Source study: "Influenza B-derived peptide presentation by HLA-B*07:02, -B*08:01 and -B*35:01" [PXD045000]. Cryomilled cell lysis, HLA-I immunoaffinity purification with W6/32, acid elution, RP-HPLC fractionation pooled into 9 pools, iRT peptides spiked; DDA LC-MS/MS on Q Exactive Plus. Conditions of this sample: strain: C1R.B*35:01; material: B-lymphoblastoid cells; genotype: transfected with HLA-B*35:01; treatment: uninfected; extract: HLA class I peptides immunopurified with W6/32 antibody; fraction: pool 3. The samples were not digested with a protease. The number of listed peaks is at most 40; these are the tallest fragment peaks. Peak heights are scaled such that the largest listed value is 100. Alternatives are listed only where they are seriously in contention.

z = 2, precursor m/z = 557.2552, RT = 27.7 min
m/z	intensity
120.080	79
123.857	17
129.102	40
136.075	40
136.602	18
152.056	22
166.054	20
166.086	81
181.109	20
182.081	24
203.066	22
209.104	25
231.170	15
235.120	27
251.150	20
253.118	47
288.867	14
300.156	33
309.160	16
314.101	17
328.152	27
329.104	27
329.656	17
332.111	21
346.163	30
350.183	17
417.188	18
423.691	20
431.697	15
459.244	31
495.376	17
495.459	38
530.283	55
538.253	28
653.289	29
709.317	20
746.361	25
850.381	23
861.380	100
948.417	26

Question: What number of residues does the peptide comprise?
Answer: Peptide length = 10 residues.

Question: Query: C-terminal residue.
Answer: Phenylalanine (F)

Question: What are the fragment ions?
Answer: {"y1": 166.086, "y2": 253.118, "b2": 209.104, "b3": 346.163, "b4": 459.244, "b5": 530.283, "b6^2+": 309.160, "b7": 746.361, "b8": 861.380, "b9": 948.417, "b3-H2O": 328.152, "b6-H2O^2+": 300.156, "a2": 181.109, "internal DS": 203.066, "internal HL": 251.150, "internal SED-H2O": 314.101, "internal SED": 332.111, "F immonium": 120.080}

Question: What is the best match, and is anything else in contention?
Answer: HAHLASEDSF (99%)

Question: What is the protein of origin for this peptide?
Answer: Ankyrin repeat domain-containing protein 10 (ANKRD10, Q9NXR5), residues 47 to 56.